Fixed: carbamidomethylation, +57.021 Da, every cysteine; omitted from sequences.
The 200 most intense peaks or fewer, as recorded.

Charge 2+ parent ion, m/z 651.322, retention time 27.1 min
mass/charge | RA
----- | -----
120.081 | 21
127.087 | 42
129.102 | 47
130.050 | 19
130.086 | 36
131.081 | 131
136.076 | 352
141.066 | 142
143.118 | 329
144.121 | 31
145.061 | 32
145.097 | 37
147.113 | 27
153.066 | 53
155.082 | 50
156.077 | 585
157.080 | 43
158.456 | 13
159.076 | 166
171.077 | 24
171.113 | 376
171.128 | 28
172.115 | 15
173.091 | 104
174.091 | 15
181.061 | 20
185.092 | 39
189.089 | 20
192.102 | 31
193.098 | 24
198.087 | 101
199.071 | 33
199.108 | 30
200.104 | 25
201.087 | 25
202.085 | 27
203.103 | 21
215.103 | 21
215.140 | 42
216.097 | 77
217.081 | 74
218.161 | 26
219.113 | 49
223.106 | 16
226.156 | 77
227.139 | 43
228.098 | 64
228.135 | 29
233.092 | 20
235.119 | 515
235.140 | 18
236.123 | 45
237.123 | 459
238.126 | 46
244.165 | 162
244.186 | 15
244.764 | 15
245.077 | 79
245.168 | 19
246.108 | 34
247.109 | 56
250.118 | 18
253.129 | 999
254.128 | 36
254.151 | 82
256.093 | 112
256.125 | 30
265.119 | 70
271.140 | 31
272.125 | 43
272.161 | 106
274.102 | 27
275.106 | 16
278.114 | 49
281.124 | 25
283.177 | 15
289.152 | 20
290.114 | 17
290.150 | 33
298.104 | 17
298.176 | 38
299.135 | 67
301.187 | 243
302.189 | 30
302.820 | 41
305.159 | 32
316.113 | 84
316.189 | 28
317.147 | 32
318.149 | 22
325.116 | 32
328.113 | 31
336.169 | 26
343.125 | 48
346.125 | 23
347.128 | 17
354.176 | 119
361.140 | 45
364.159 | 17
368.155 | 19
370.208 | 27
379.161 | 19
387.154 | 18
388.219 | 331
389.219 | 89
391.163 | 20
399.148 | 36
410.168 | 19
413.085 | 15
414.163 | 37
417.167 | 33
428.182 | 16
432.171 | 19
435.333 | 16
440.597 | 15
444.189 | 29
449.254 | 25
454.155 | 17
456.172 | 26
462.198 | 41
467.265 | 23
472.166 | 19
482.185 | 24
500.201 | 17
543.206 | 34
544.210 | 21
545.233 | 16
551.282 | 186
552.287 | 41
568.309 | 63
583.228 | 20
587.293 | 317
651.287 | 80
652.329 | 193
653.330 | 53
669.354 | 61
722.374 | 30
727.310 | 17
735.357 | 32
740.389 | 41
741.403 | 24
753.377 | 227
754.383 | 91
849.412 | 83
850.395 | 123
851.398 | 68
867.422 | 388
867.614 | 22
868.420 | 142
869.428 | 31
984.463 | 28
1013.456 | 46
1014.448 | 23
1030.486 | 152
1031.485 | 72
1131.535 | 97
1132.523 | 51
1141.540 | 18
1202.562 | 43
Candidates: {"VATYNTTYSGPK": "99%"}
Mods: none
Theoretical neutral mass: 1300.6299 Da
Share of listed intensity explained: 37%
Bond coverage: 10 of 11
Taxon: Proteus mirabilis
Neutral mass: 1300.629 Da
Peak assignments:
y1 147.11
y2 244.17
y3 301.19
y4 388.22
y5 551.28
y7 753.38
y8 867.42
y9 1030.49
y10 1131.54
y11 1202.56
b2 171.11
b3 272.16
y1-H2O 129.10
y1-NH3 130.09
y2-H2O 226.16
y2-NH3 227.14
y3-H2O 283.18
y4-H2O 370.21
y8-H2O 849.41
y8-NH3 850.40
y9-NH3 1013.46
b3-H2O 254.15
a2 143.12
internal NTT-H2O 299.14
internal NTT 317.15
internal TYN 379.16
immonium Y 136.08
a2 M+1 144.12
b2 M+1 172.12
y3 M+1 302.19
y4 M+1 389.22
y5 M+1 552.29
y7 M+1 754.38
y8-NH3 M+1 851.40
y8 M+1 868.42
y8 M+2 869.43
y9 M+1 1031.49

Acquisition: The study's record names Candida albicans and Proteus mirabilis HI4320. Conditions of this sample: strain: HI4320; medium: KBM cell culture medium; treatment: none (unconditioned medium); time: 5 h. Enzyme used for proteolysis: trypsin. Instrument | Q Exactive HF.